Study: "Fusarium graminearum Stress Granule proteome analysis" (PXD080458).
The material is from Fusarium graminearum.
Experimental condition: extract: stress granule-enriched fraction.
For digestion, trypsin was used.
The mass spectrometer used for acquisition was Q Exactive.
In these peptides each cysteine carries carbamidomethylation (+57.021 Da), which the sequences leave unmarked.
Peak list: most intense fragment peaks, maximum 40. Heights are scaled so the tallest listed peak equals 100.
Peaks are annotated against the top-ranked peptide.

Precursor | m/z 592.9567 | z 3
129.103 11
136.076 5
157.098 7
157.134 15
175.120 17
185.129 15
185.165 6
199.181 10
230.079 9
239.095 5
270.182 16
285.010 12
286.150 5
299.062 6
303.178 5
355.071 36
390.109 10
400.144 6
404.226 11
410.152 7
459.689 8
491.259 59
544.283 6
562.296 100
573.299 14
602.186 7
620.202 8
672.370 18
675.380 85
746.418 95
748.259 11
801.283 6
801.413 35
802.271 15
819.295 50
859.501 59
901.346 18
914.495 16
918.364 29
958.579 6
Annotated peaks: y1 (175.120), y2 (303.178), y3 (404.226), y4 (491.259), y5 (562.296), y6 (675.380), y7 (746.418), y8 (859.501), y9 (958.579), b2 (230.079), b3 (390.109), b5 (620.202), b6 (748.259), b7 (819.295), b8 (918.364), y2-NH3 (286.150), y5-H2O (544.283), b5-H2O (602.186), b7-H2O (801.283), b7-NH3 (802.271), b8-NH3 (901.346), internal IA-CO (157.134), internal IA (185.129)
Matches:
- DNCTEQAVIAIASTQR [0.99]
Chemical formula: C71H121N23O28S | Calculated mass: 1775.8472 Da | Matched intensity: 75% | Backbone bonds with an ion: 13 of 15 | Protein match: Tim44-like domain-containing protein (FUG_LOCUS251709, A0A2H3H7L6) | Species: Gibberella zeae